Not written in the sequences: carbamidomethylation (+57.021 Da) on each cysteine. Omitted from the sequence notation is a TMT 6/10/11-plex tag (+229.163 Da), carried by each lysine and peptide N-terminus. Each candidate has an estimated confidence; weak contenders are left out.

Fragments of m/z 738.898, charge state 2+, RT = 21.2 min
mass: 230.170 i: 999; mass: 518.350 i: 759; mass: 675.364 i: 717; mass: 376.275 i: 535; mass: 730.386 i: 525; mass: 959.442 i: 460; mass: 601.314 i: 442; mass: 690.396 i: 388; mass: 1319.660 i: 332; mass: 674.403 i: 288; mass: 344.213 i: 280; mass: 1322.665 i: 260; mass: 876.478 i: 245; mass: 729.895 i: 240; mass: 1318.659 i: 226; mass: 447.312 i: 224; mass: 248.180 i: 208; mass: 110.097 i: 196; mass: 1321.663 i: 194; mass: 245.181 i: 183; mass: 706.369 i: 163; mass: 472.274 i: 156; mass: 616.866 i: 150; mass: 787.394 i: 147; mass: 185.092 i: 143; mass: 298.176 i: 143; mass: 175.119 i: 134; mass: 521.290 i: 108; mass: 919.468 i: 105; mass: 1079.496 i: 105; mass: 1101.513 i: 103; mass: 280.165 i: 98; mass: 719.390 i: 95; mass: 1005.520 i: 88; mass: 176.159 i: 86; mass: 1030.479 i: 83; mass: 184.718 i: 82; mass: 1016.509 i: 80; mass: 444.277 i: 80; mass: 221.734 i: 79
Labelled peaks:
cleaved tag	230.170
y3	518.350
y1	376.275
p-17^2	730.386
b6	959.442
b3	601.314
y5	690.396
b1	344.213
y6	876.478
p-18^2	729.895
y2	447.312
b2	472.274
b4	787.394
b8	1101.513
y7	1005.520
b7	1030.479
a2	444.277
Ranked matches:
#1 NQEWGDAAK (confidence 0.99)
Modified residues: only the fixed ones; Matched intensity: 58%; Bond coverage: 7 of 8; Neutral mass: 1475.781 Da

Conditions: Source organism: Oceanidesulfovibrio marinus. Cleaved with trypsin. The instrument was Q Exactive Plus, and the fragmentation method was HCD.